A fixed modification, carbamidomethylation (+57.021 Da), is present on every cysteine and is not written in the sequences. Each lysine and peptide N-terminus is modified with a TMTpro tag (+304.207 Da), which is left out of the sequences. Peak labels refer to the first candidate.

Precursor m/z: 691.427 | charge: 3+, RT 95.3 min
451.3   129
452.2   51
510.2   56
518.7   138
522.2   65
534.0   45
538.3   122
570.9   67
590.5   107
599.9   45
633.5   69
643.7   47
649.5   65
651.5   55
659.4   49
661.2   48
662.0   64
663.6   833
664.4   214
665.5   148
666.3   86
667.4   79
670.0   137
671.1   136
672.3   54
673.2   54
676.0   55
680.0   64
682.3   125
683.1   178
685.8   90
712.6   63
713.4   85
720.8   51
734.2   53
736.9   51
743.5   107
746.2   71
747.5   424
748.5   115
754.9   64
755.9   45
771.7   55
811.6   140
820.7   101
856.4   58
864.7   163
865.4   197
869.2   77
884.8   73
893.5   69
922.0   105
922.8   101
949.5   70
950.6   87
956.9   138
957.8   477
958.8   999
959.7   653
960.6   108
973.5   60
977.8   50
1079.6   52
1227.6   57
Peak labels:
* 451.3 = y1
* 452.2 = y1 13C
* 522.2 = y2
* 590.5 = y5^2+
* 663.6 = b6^2+
* 747.5 = y4
* 748.5 = y4 13C
* 811.6 = b9^2+ or y9-18^2+
* 820.7 = y9^2+
* 893.5 = b5
Leading candidate: QEALFKPQAK
Conf.: 0.99
Mods: only the fixed ones | Formula: C77[13C]21H161N17[15N]6O24 | Calculated mass: 2071.2611 Da | Share of listed intensity explained: 24% | Bonds covered: 5 of 9 | Source protein: TRAF family member-associated NF-kappa-B activator (TANK, Q92844) | Residues: 190-199 | Neutral mass: 2071.259 Da

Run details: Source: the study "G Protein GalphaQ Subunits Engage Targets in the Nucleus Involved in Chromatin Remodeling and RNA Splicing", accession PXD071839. Organism: Homo sapiens. Protein digestion was performed with trypsin. Peptides were fragmented with CID and the spectra were recorded on Orbitrap Fusion. The fragment scans are low resolution (about ±0.5 m/z).